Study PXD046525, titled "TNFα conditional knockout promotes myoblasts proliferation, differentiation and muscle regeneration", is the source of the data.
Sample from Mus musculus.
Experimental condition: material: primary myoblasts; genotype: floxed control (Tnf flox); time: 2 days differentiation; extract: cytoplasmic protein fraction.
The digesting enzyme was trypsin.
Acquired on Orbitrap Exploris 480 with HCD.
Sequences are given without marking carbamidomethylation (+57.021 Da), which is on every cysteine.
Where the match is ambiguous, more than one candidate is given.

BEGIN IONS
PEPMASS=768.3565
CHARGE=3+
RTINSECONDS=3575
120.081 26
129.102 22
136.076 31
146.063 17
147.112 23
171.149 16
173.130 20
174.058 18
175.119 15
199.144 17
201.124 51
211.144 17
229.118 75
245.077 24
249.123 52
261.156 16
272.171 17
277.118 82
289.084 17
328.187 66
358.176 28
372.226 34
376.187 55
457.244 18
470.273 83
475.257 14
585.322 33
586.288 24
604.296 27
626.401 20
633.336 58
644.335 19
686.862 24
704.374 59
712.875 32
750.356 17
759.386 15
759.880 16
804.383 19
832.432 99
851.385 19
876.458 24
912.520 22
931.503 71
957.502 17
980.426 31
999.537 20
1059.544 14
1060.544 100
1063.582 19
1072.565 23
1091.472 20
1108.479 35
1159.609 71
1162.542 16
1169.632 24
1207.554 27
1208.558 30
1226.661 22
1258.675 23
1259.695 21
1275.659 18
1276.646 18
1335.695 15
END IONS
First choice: (+42.01)-MDEQSQGMQGPPVTQFQPQK
Probability: 90%
Alternative assignments: none close
Mods: acetylation on the N-terminus | Elemental formula: C97H151N27O34S2 | Matched intensity: 15% | Neutral mass: 2302.048 Da
Labelled peaks:
Imm-F 120.08
y1-H2O 129.10
a1 146.06
y1 147.11
b1 174.06
b2 289.08
y3 372.23
y10^2 585.32
y7 876.46
y8-H2O 957.50
y9 1072.57
y10 1169.63
y11 1226.66